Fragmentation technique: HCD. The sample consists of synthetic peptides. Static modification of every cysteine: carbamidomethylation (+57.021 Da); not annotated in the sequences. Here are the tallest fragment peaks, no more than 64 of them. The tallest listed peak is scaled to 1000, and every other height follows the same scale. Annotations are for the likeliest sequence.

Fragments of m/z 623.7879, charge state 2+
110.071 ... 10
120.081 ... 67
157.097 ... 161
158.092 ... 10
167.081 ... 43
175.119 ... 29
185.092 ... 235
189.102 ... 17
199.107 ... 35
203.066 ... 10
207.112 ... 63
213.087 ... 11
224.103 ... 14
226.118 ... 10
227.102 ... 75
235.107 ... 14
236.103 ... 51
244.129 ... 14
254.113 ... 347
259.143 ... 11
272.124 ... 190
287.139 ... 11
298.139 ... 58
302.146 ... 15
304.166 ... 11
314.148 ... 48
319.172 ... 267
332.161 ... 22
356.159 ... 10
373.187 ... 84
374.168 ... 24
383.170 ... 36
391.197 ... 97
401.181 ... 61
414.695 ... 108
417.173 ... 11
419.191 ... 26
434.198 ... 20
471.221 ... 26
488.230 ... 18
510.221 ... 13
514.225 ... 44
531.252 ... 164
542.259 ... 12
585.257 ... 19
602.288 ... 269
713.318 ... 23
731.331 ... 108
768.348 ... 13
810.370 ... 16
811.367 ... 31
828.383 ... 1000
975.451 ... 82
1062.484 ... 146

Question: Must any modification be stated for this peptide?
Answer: None to report.

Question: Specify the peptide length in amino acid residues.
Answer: It contains 12 residues.

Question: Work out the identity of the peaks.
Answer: y1 +R 175.12; y3 +SG 319.17; y4 +D 434.20; y5 +P 531.25; y6 +A 602.29; y7 +E 731.33; y8 +P 828.38; y8²⁺ 414.70; y9 +F 975.45; y9²⁺ 488.23; y10 +S 1062.48; b2 +SP 185.09; b3 +S 272.12; b4 +F 419.19; y1-NH3 158.09; y3-NH3 302.15; y4-NH3 417.17; y5-NH3 514.23; y6-NH3 585.26; y7-H2O 713.32; y8-H2O 810.37; b2-H2O 167.08; b3-H2O 254.11; b4-H2O 401.18; a2 157.10; a3 244.13; a4 391.20; PE-CO internal 199.11; DS internal 203.07; SF-CO internal 207.11; PD internal 213.09; PE internal 227.10; SF internal 235.11; PEA internal 298.14; PSF-H2O internal 314.15; PSF internal 332.16; FPE-H2O internal 356.16; FPE internal 374.17; PEAPD internal 510.22; imm(F) 120.08

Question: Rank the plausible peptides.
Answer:
  SPSFPEAPDSGR, probability 0.99

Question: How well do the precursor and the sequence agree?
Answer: Since the calculated m/z is 623.7886, the error works out to -1.1 ppm.

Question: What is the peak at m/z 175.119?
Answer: m/z 175.119 = y1; the last residue (R), charge 1+.